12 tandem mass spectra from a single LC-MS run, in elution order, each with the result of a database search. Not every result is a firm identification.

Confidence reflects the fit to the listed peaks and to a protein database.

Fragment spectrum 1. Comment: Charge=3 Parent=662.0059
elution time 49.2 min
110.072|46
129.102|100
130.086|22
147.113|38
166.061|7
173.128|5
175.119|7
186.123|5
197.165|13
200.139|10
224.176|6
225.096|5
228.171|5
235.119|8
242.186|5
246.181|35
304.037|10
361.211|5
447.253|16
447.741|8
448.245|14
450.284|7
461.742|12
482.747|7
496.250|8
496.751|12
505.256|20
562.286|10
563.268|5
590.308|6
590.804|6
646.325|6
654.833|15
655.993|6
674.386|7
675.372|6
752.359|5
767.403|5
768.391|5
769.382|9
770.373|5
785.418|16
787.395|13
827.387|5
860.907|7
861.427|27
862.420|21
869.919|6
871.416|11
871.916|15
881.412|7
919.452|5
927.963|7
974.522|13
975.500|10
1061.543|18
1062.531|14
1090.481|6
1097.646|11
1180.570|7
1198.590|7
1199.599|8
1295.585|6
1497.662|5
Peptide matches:
  KLAENTQHSLGEIDSN[Deamidated]VK (prob. 0.98)
PTMs: deamidation on N16; Calculated monoisotopic mass: 1982.9909 Da; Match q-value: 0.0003; Protein's organism: Helicobacter cinaedi
What each peak is: 129.102 is y1-H2O | 110.072 is H immonium | 147.113 is y1 | 246.181 is y2 | 130.086 is y1-NH3 | 862.420 is y8 | 505.256 is b9²⁺ | 785.418 is b7 | 871.916 is y16²⁺ | 654.833 is b12²⁺ | 1062.531 is y10 | 448.245 is y4 | 787.395 is y7-H2O | 461.742 is b8²⁺ | 496.751 is b9-NH3²⁺ | 975.500 is y9 | 496.250 is b9-H2O²⁺ | 1199.599 is y11 | 860.907 is b16-H2O²⁺ | 869.919 is b16²⁺ | 590.804 is b11²⁺ iso1 | 224.176 is b2-H2O | 655.993 is p-H2O³⁺ | 590.308 is b11²⁺ | 646.325 is b12-NH3²⁺ | 919.452 is b17²⁺ | 768.391 is b7-NH3 | 242.186 is b2 | 361.211 is y3 | 827.387 is y15-H2O²⁺ | 563.268 is y5 | 228.171 is y2-H2O | 767.403 is b7-H2O

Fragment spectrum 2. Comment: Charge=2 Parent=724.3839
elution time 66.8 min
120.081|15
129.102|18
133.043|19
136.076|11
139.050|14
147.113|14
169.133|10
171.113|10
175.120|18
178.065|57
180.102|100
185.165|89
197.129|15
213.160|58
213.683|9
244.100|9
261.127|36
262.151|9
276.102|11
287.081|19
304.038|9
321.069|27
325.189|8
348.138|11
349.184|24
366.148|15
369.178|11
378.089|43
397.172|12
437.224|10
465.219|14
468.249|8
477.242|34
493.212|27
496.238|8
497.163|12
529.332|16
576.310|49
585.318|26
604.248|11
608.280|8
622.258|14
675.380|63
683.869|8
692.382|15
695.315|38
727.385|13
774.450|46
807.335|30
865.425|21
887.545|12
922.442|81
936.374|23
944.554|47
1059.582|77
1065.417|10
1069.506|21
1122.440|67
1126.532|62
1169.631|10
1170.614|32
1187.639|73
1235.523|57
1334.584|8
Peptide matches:
  LM[Oxidation]QN[Deamidated]GLVVVQSSR (prob. 0.99)
PTMs: oxidation on M2 and deamidation on N4; Calculated monoisotopic mass: 1446.7501 Da; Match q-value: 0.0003
What each peak is: 1059.582 is y10 | 1187.639 is y11 | 675.380 is y6 | 576.310 is y5 | 944.554 is y9 | 774.450 is y7 | 261.127 is b2 | 477.242 is y4 | 1170.614 is y11-NH3 | 585.318 is y11-H2O²⁺ | 349.184 is y3 | 175.120 is y1 | 692.382 is p-CH4SO²⁺ | 197.129 is b2-CH4SO | 1169.631 is y11-H2O | 262.151 is y2 | 325.189 is b3-CH4SO

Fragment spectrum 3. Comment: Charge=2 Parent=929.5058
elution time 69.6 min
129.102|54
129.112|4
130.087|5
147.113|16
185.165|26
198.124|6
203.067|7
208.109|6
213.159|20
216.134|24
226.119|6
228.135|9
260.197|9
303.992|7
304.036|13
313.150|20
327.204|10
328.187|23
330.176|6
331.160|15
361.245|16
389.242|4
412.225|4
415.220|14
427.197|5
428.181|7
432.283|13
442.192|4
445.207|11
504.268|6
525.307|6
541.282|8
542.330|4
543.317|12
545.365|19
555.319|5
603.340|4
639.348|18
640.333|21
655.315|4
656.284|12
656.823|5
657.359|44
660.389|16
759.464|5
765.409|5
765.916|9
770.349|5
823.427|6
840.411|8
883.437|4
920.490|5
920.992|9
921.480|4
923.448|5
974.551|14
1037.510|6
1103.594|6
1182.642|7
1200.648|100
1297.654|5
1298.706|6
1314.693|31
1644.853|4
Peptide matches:
  IVDSKNPESQVDLATLK at M+1 (prob. 0.99)
PTMs: none; Calculated monoisotopic mass: 1855.9891 Da; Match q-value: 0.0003; Protein's organism: Helicobacter cinaedi
What each peak is: 1200.648 is y11 | 129.102 is y1-H2O | 657.359 is b6 | 1314.693 is y12 | 185.165 is a2 | 216.134 is int SK | 328.187 is b3 | 640.333 is b6-NH3 | 213.159 is b2 | 313.150 is int DSK-H2O | 545.365 is y5 | 639.348 is b6-H2O | 361.245 is y3 | 660.389 is y6 | 147.113 is y1 | 331.160 is int DSK | 415.220 is b4 | 974.551 is y9 | 432.283 is y4 | 543.317 is b5 | 445.207 is int DSKN | 228.135 is int QV | 920.992 is p-NH3²⁺ iso1 | 765.916 is y14²⁺ iso1 | 260.197 is y2 | 203.067 is int DS | 428.181 is int NPES | 1182.642 is y11-H2O | 1103.594 is y10 | 330.176 is int SKN | 525.307 is b5-H2O | 198.124 is int SK-H2O | 130.087 is y1-NH3 | 759.464 is y7 | 1297.654 is y12-NH3 | 656.823 is b12²⁺ | 765.409 is y14²⁺ | 920.490 is p-NH3²⁺ | 1644.853 is y15 | 442.192 is int PESQ

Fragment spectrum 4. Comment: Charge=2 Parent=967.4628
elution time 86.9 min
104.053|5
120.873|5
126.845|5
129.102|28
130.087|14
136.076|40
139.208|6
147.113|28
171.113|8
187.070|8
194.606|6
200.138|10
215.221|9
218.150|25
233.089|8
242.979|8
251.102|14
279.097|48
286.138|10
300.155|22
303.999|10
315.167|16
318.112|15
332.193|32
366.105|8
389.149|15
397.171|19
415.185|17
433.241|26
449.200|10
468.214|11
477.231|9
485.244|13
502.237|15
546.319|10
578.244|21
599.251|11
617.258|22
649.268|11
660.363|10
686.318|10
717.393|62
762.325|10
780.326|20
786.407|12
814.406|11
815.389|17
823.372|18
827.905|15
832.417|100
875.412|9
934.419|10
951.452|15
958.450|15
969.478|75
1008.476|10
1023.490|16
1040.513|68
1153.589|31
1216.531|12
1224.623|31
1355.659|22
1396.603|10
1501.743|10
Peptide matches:
  YDLGEMAIAHN[Deamidated]GNLTNAK at M+1 (prob. 0.90)
PTMs: deamidation on N11; Calculated monoisotopic mass: 1931.9047 Da; Protein's organism: Helicobacter cinaedi
What each peak is: 832.417 is y8 | 969.478 is y9 | 1040.513 is y10 | 717.393 is y7 | 279.097 is b2 | 136.076 is Y immonium | 332.193 is y3 | 1224.623 is y12 | 1153.589 is y11 | 147.113 is y1 | 129.102 is y1-H2O | 433.241 is y4 | 218.150 is y2 | 1355.659 is y13 | 300.155 is int LGE | 578.244 is b5 | 780.326 is b7 | 415.185 is int DLGE | 815.389 is y8-NH3 | 315.167 is y3-NH3 | 1023.490 is y10-NH3 | 958.450 is p-NH3²⁺ | 389.149 is int GEMA | 827.905 is y16²⁺ | 951.452 is y9-H2O | 318.112 is int GEM | 130.087 is y1-NH3 | 251.102 is a2 | 485.244 is y9²⁺ | 1216.531 is b11 | 814.406 is y8-H2O | 762.325 is b7-H2O | 449.200 is b4 | 660.363 is y6 | 200.138 is y2-H2O | 546.319 is y5 | 286.138 is int DLG | 875.412 is b8-H2O | 171.113 is int LG | 187.070 is int GE | 104.053 is M immonium

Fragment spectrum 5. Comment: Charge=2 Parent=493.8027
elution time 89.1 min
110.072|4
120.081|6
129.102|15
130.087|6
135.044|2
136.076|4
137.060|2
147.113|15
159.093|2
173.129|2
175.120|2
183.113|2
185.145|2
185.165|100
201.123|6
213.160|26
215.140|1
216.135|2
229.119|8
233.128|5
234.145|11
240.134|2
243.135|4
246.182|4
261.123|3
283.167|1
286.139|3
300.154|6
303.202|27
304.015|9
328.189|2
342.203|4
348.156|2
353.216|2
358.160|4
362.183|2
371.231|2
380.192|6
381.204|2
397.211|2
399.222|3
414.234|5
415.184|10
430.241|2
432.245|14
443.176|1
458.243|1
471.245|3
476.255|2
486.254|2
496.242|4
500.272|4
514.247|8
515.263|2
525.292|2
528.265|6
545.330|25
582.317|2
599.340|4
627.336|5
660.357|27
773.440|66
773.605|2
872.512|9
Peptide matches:
  LVLDIEGVK at M+1 (prob. 0.99)
PTMs: none; Calculated monoisotopic mass: 984.5855 Da; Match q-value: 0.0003
What each peak is: 185.165 is a2 | 773.440 is y7 | 303.202 is y3 | 660.357 is y6 | 213.160 is b2 | 545.330 is y5 | 147.113 is y1 | 129.102 is y1-H2O | 432.245 is y4 | 415.184 is int DIEG | 872.512 is y8 | 229.119 is int LD | 201.123 is int LD-CO | 300.154 is int IEG | 130.087 is y1-NH3 | 414.234 is y4-H2O | 246.182 is y2 | 358.160 is int DIE | 243.135 is int IE | 342.203 is int LDI | 286.139 is int EGV | 471.245 is int LDIE | 399.222 is int IEGV | 328.189 is int VLD | 215.140 is int IE-CO

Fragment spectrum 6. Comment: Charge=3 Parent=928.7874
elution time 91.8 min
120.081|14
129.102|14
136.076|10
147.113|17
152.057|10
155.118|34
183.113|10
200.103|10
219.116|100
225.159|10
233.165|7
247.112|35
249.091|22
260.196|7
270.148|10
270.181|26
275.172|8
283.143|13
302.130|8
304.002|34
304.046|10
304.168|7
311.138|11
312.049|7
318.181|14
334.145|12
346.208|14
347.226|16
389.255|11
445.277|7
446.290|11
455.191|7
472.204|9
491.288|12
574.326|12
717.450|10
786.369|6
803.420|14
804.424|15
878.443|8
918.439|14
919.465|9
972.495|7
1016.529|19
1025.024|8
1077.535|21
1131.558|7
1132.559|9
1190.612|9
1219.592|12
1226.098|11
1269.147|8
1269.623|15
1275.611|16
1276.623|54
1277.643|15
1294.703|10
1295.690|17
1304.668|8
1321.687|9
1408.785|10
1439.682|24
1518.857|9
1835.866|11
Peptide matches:
  M[Oxidation]VSTSDVLVYSGSHNIAQSTDEVSIK at M+1 (prob. 0.90)
PTMs: oxidation on M1; Calculated monoisotopic mass: 2782.3331 Da; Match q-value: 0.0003; Protein's organism: Helicobacter cinaedi
What each peak is: 219.116 is a2 | 247.112 is b2 | 1077.535 is y10 | 147.113 is y1 | 347.226 is y3 | 129.102 is y1-H2O | 918.439 is y17²⁺ | 334.145 is b3 | 446.290 is y4 | 1835.866 is y17 | 136.076 is Y immonium | 183.113 is b2-CH4SO | 1190.612 is y11 | 878.443 is y8 | 1304.668 is y12 | 1269.147 is y24²⁺ | 1131.558 is y21²⁺ | 260.196 is y2

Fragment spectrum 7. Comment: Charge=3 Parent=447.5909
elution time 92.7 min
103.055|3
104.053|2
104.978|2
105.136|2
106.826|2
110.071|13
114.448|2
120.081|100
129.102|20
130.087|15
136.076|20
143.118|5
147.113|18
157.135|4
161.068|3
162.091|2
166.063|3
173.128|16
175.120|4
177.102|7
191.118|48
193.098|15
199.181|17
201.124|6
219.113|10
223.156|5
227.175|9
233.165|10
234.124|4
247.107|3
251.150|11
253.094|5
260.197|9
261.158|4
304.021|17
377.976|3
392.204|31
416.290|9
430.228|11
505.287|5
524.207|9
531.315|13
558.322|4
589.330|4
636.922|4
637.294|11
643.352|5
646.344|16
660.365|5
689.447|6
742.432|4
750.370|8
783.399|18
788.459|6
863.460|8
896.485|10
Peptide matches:
  AFILLHDN[Deamidated]GVIK (prob. 0.99)
PTMs: deamidation on N8; Calculated monoisotopic mass: 1339.7500 Da; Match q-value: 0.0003; Protein's organism: Helicobacter cinaedi
What each peak is: 120.081 is F immonium | 191.118 is a2 | 392.204 is y7²⁺ | 129.102 is y1-H2O | 147.113 is y1 | 783.399 is y7 | 199.181 is int IL-CO | 646.344 is y6 | 130.087 is y1-NH3 | 110.071 is H immonium | 531.315 is y5 | 251.150 is int LH | 896.485 is y8 | 219.113 is b2 | 233.165 is int FI-CO | 227.175 is int IL | 416.290 is y4 | 260.197 is y2 | 505.287 is y9²⁺ | 253.094 is int HD | 223.156 is int LH-CO | 261.158 is int FI

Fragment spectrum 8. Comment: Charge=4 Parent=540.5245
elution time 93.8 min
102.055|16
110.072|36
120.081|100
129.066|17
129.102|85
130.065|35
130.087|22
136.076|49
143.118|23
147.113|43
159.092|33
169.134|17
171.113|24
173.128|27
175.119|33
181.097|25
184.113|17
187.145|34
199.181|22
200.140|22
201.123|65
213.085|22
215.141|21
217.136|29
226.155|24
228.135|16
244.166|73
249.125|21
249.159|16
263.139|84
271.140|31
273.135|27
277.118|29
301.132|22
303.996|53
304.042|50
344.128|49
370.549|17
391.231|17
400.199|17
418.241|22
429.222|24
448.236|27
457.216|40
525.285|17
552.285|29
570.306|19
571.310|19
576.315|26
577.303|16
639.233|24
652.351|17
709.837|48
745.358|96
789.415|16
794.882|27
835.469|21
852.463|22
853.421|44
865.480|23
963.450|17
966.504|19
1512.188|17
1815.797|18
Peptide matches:
  IGVNWVAGEEHDFKANFPK at M+1 (prob. 0.99)
PTMs: none; Calculated monoisotopic mass: 2157.0643 Da; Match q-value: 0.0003
What each peak is: 120.081 is F immonium | 745.358 is y13²⁺ | 129.102 is y1-H2O | 244.166 is y2 | 709.837 is y12²⁺ | 147.113 is y1 | 110.072 is H immonium | 159.092 is W immonium | 271.140 is int GVN | 552.285 is y9²⁺ | 576.315 is y5 | 171.113 is b2 | 226.155 is y2-H2O | 143.118 is a2 | 130.087 is y1-NH3 | 571.310 is b5 iso1 | 570.306 is b5 | 966.504 is y8 | 400.199 is int VNW | 391.231 is y3 | 652.351 is b6-NH3 | 228.135 is int VAG | 102.055 is E immonium

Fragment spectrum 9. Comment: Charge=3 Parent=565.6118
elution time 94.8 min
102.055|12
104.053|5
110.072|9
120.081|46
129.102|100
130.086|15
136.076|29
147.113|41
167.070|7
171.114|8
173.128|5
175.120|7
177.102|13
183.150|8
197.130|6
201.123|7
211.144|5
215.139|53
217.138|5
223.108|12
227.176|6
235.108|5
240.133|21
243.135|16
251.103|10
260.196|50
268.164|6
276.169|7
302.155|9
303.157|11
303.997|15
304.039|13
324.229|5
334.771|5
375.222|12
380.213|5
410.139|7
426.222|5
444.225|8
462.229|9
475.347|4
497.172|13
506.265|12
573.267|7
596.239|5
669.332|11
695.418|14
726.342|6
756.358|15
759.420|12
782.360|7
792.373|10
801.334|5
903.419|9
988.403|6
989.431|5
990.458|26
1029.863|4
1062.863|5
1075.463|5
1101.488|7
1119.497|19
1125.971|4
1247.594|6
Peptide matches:
  IEGFKESFSYMDIK at M+1 (prob. 0.99)
PTMs: none; Calculated monoisotopic mass: 1692.8069 Da; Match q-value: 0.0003; Protein's organism: Helicobacter cinaedi
What each peak is: 129.102 is y1-H2O | 215.139 is a2 | 260.196 is y2 | 120.081 is F immonium | 147.113 is y1 | 136.076 is Y immonium | 990.458 is y8 | 1119.497 is y9 | 243.135 is b2 | 130.086 is y1-NH3 | 756.358 is y6 | 497.172 is int SYMD | 375.222 is y3 | 506.265 is y4 | 223.108 is int SY-CO | 102.055 is E immonium | 669.332 is y5 | 251.103 is int SY | 903.419 is y7 | 276.169 is int FK | 1101.488 is y9-H2O | 410.139 is int YMD | 782.360 is y13-NH3²⁺ | 1247.594 is y10 | 726.342 is y12²⁺ | 235.108 is int SF | 104.053 is M immonium

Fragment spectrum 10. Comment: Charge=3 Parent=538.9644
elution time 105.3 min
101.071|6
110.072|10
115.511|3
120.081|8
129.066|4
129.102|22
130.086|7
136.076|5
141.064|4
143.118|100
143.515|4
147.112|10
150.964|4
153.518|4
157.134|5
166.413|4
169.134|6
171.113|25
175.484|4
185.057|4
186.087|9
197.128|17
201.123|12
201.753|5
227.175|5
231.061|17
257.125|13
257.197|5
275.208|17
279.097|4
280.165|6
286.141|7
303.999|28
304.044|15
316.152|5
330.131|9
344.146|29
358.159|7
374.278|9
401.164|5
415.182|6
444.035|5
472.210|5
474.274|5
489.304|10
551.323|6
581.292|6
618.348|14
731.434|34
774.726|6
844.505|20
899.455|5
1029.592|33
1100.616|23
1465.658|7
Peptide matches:
  AVDDIAGQILEDVKK at M+1 (prob. 0.99)
PTMs: none; Calculated monoisotopic mass: 1612.8672 Da; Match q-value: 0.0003; Protein's organism: Helicobacter cinaedi
What each peak is: 143.118 is a2 | 731.434 is y6 | 1029.592 is y9 | 344.146 is int DDI | 171.113 is b2 | 1100.616 is y10 | 129.102 is y1-H2O | 844.505 is y7 | 231.061 is int DD | 275.208 is y2 | 618.348 is y5 | 257.125 is int AGQ | 489.304 is y4 | 147.112 is y1 | 374.278 is y3 | 330.131 is int VDD | 186.087 is int GQ | 358.159 is int LED | 286.141 is b3 | 130.086 is y1-NH3 | 415.182 is int DDIA | 101.071 is Q immonium | 257.197 is y2-H2O | 401.164 is b4 | 227.175 is int IL | 129.066 is int AG

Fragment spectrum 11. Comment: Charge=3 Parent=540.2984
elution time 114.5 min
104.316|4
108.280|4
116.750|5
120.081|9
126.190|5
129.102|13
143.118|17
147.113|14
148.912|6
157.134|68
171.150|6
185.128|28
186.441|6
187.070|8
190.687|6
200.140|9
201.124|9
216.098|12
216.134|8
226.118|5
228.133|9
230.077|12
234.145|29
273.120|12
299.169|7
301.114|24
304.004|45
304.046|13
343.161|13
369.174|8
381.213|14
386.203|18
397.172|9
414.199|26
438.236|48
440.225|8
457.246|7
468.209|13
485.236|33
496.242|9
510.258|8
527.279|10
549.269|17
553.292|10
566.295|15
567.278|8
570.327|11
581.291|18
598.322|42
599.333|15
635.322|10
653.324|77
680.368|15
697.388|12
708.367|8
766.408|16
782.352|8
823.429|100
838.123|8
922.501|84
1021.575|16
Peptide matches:
  ALAN[Deamidated]NIVVGLSQGFSK (prob. 0.70)
  ALANN[Deamidated]IVVGLSQGFSK (prob. 0.25)
These differ only in where the modification sits.
Protein's organism: Helicobacter cinaedi
What each peak is under the best match: 823.429 is y8 | 922.501 is y9 | 653.324 is y6 | 157.134 is a2 | 438.236 is y4 | 598.322 is b6 | 485.236 is b5 | 234.145 is y2 | 185.128 is b2 | 414.199 is int LAN[Deamidated]N | 301.114 is int AN[Deamidated]N | 581.291 is b6-NH3 | 386.203 is int GLSQ | 549.269 is y5-NH3 | 766.408 is y7 | 1021.575 is y10 | 680.368 is b7-NH3 | 566.295 is y5 | 381.213 is y3 | 147.113 is y1 | 468.209 is b5-NH3 | 343.161 is int N[Deamidated]NI | 129.102 is y1-H2O | 697.388 is b7 | 216.098 is int SQ | 273.120 is int SQG | 230.077 is int N[Deamidated]N | 570.327 is a6 | 635.322 is y6-H2O | 201.124 is int LS | 200.140 is int NI-CO | 228.133 is int NI | 120.081 is F immonium | 187.070 is int AN[Deamidated] | 216.134 is y2-H2O

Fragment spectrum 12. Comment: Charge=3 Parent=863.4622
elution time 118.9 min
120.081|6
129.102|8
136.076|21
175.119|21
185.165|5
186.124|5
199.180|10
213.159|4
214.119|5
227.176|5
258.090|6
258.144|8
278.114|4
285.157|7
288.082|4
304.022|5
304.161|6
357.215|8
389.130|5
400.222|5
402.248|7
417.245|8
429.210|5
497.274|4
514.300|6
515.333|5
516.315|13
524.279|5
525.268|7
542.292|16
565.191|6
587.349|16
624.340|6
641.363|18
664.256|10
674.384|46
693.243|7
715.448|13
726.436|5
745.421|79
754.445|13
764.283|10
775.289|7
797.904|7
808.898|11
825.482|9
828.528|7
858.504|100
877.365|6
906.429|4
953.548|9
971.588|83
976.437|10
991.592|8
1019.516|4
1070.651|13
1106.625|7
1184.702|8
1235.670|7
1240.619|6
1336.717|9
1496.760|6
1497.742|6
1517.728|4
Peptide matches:
  VGQSGIVLAQN[Deamidated]GDYNVIIASAVIER at M+1 (prob. 0.90)
PTMs: deamidation on N11; Calculated monoisotopic mass: 2586.3653 Da; Protein's organism: Helicobacter cinaedi
What each peak is: 858.504 is y8 | 971.588 is y9 | 745.421 is y7 | 674.384 is y6 | 175.119 is y1 | 136.076 is Y immonium | 641.363 is b7 | 587.349 is y5 | 542.292 is b6 | 516.315 is y4 | 754.445 is b8 | 1070.651 is y10 | 199.180 is int II-CO | 825.482 is b9 | 953.548 is b10 | 417.245 is y3 | 258.144 is int SGI | 357.215 is int SGIV | 1184.702 is y11 | 129.102 is a2 | 525.268 is b6-NH3 | 285.157 is b3 | 1240.619 is b13 | 514.300 is a6 | 624.340 is b7-NH3 | 304.161 is y2 | 227.176 is int II | 185.165 is int IV-CO | 524.279 is b6-H2O | 400.222 is y3-NH3 | 214.119 is int NV | 186.124 is int NV-CO | 429.210 is b5 | 288.082 is int N[Deamidated]GD | 278.114 is int YN | 213.159 is int IV | 1517.728 is b15

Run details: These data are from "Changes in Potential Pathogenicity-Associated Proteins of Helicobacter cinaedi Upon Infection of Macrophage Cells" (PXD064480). Taxon: Helicobacter cinaedi CCUG 18818 = ATCC BAA-847. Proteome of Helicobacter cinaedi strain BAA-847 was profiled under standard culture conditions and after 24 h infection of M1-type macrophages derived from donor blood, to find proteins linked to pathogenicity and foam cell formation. Conditions of this sample: strain: ATCC BAA-847. Enzyme used for proteolysis: trypsin. MS/MS acquired on Q Exactive HF.